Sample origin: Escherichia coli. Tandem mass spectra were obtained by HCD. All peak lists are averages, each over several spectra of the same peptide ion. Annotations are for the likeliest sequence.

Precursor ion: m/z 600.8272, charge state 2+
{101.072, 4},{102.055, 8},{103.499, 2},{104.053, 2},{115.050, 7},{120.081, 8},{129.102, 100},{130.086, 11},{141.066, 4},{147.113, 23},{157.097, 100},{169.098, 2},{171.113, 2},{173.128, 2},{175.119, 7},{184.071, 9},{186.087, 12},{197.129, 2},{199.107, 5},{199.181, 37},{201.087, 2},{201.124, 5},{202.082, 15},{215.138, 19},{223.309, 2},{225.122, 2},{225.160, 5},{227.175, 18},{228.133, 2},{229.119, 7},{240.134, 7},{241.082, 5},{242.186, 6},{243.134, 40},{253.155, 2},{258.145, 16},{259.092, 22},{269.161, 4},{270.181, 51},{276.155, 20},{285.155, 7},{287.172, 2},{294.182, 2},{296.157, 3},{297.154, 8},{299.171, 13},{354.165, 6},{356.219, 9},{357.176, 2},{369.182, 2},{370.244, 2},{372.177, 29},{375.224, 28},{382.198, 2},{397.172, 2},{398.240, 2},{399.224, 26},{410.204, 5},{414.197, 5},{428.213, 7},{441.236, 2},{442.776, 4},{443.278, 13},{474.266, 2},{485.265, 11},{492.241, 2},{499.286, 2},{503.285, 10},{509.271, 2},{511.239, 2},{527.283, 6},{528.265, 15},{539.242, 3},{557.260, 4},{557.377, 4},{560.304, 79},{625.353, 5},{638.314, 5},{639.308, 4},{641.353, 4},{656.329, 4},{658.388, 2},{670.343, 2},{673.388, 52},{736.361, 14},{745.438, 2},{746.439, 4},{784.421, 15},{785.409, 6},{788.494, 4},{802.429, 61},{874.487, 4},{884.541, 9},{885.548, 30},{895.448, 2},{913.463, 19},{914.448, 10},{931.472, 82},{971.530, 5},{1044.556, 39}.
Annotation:
* 147.11 = y1
* 276.16 = y2
* 375.22 = y3
* 503.29 = y4
* 560.30 = y5
* 673.39 = y6
* 802.43 = y7
* 931.47 = y8
* 1044.56 = y9
* 157.10 = b1
* 270.18 = b2
* 399.22 = b3
* 528.27 = b4
* 641.35 = b5
* 130.09 = y1-NH3
* 258.15 = y2-H2O
* 485.27 = y4-H2O
* 784.42 = y7-H2O
* 785.41 = y7-NH3
* 913.46 = y8-H2O
* 914.45 = y8-NH3
* 129.10 = a1
* 242.19 = a2
* 171.11 = int(LG)
* 186.09 = int(GQ)
* 201.12 = int(VE-CO)
* 215.14 = int(LE-CO)
* 225.12 = int(LE-H2O)
* 228.13 = int(QV)
* 229.12 = int(VE)
* 241.08 = int(EE-H2O)
* 243.13 = int(LE)
* 259.09 = int(EE)
* 285.16 = int(GQV)
* 299.17 = int(LGQ)
* 354.17 = int(LEE-H2O)
* 357.18 = int(QVE)
* 372.18 = int(LEE)
* 398.24 = int(LGQV)
* 414.20 = int(GQVE)
* 428.21 = int(ELGQ)
* 101.07 = imm(Q)
* 102.06 = imm(E)
Proposed sequence: [Carbamyl]-LLEELGQVEK, secure, 99%
Modified residues: carbamylation on the N-terminus
Monoisotopic mass: 1199.6398 Da
Cleavages seen: 9 of 9
Order taken from the database: none